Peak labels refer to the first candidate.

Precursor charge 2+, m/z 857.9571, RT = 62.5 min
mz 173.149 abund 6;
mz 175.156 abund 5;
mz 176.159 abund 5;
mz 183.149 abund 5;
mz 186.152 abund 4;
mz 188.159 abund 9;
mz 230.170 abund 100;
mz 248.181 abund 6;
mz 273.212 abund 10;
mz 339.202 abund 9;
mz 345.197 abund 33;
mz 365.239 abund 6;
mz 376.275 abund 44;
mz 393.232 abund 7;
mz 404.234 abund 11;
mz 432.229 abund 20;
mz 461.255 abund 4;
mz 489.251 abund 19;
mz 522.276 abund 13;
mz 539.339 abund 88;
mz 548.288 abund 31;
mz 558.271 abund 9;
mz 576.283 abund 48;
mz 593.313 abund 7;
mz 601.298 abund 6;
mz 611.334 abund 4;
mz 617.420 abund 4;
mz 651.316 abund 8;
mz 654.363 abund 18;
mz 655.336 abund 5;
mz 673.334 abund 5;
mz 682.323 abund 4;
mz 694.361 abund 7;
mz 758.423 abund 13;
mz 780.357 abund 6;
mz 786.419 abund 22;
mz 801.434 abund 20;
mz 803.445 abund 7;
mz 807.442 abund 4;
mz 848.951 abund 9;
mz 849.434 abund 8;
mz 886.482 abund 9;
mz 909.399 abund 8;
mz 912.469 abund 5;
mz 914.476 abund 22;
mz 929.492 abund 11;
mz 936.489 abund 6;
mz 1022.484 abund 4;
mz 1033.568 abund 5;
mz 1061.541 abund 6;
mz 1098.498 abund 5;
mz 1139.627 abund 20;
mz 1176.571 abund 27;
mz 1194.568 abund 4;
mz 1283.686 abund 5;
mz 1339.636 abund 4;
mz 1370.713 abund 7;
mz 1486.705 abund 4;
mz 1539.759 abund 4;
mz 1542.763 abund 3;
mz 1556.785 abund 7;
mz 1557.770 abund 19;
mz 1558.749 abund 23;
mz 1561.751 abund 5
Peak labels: y(1) 376.275, y(2) 539.339, y(3) 654.363, y(4) 801.434, y(5) 929.492, y(7) 1139.627, y(9) 1283.686, y(10) 1370.713, b(1) 345.197, b(2) 432.229, b(3) 489.251, b(4) 576.283, b(5) 673.334, b(6) 786.419, b(7) 914.476, b(8) 1061.541, b(9) 1176.571, b(10) 1339.636, y(5)-NH3 912.469, b(4)-H2O 558.271, a(2) 404.234, a(3) 461.255, a(4) 548.288, a(6) 758.423, a(7) 886.482, p-H2O++ 848.951, p-NH3++ 849.434, int. PLQ 339.202, int. PLQFD 601.298, intact tag 230.170
Candidate peptides:
- [TMT6plex]-DSGSPLQFDYK[TMT6plex], 0.99
Mods: a TMT 6/10/11-plex tag on the N-terminus and a TMT 6/10/11-plex tag on K11 | Calculated mass: 1713.8979 Da | Precursor mass error: +1.0 ppm | Protein match: Ribosomal RNA processing protein 1 homolog B (Rrp1b, Q91YK2) | Residues: 284-294 | Precursor neutral mass: 1713.900 Da | Order taken from the database: none

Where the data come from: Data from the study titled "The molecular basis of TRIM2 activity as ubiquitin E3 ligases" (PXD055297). Organisms in this study: Homo sapiens and Mus musculus. The sample: method: TMT isobaric labelling, high pH reversed-phase fractionation, nanoLC-MS/MS DDA; fraction: fraction 11. Digestion was done with trypsin. Precursors were fragmented using HCD.